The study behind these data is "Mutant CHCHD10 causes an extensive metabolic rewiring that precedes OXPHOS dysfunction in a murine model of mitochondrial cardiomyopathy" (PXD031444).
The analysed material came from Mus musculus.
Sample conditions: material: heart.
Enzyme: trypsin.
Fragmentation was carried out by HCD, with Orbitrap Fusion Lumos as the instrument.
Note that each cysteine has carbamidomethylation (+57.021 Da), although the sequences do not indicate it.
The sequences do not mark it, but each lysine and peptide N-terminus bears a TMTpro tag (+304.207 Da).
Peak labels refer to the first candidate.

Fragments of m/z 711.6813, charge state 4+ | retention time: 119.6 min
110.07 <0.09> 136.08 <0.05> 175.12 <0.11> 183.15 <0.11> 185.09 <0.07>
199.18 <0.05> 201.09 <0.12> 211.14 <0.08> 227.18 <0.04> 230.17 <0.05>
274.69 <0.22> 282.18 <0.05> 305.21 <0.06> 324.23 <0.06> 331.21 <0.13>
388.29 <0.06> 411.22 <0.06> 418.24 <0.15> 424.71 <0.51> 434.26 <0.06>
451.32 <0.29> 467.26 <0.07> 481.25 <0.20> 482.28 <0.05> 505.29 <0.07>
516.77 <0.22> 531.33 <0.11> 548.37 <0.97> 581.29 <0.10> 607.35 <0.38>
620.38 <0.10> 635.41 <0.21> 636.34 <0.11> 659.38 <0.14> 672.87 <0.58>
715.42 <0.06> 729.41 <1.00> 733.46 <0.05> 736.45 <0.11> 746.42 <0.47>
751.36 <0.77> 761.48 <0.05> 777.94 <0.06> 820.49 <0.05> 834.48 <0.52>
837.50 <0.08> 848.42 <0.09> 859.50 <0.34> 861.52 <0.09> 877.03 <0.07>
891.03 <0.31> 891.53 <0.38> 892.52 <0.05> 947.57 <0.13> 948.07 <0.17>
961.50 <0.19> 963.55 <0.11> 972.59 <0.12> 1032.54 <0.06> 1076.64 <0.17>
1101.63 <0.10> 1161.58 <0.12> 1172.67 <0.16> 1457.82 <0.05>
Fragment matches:
ion	m/z
y1 +K	451.32
y2 +P	548.37
y2^2	274.69
y3 +S	635.41
y4 +T	736.45
y5 +T	837.50
b1 +E	434.26
b4 +LTL	761.48
b5 +M	892.52
b6 +A	963.55
b7 +L	1076.64
b8^2 +H	607.35
b9^2 +M	672.87
b10 +I	1457.82
b10^2	729.41
b11^2 +P	777.94
b12^2 +L	834.48
b13^2 +I	891.03
b14^2 +L	947.57
internal-IP-CO	183.15
internal-SP	185.09
internal-LI-CO	199.18
internal-IP	211.14
internal-LI	227.18
internal-IPL	324.23
imm H	110.07
whole tag	305.21
b13^2 M+1	891.53
b14^2 M+1	948.07
Call: ELTLMALHMIPLILLTTSPK, very high
Formula: C119[13C]14H229N25[15N]4O33S2
Mass error: +1.3 ppm
Bond coverage: 17 of 19